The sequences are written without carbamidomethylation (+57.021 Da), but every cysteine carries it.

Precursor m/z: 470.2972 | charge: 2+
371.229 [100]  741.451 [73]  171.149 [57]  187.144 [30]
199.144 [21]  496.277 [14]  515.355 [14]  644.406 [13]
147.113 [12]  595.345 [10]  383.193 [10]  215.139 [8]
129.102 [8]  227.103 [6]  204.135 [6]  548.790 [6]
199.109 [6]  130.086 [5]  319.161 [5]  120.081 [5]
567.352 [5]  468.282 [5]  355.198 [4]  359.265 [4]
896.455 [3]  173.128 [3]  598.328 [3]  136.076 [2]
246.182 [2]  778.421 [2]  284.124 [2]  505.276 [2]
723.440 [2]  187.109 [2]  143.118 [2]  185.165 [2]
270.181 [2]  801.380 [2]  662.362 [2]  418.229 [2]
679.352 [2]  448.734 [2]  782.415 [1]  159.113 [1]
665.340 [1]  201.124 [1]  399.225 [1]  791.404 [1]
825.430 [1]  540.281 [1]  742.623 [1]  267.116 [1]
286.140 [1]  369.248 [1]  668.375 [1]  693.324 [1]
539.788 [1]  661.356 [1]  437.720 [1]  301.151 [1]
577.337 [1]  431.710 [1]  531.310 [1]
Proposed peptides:
1) VVPEGVLVK (almost certain)
Chemical formula: C44H78N10O12
Calculated monoisotopic mass: 938.5801 Da
Mass error: -0.2 ppm
Matched intensity: 72%
Backbone bonds with an ion: 5 of 8
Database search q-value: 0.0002
Annotated peaks: y1-H2O 129.102; y1-NH3 130.086; y1 147.113; a2 171.149; int(PE-CO) 199.109; b2 199.144; int(PE) 227.103; y2 246.182; int(GVL) 270.181; int(PEG) 284.124; int(EGV) 286.140; y3 359.265; int(GVLV) 369.248; y7++ 371.229; int(VPEG) 383.193; int(EGVL) 399.225; int(PEGVL) 496.277; y5 515.355; int(PEGVLV) 595.345; y7-H2O 723.440; y7 741.451

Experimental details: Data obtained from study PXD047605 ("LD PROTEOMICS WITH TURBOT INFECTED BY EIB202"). The sample comes from Scophthalmus maximus. Sample details: material: liver lipid droplets; time: 48 hours post-injection; treatment: PBS injection (control). Proteolysis: trypsin. Instrument = Q Exactive HF; fragmentation = HCD.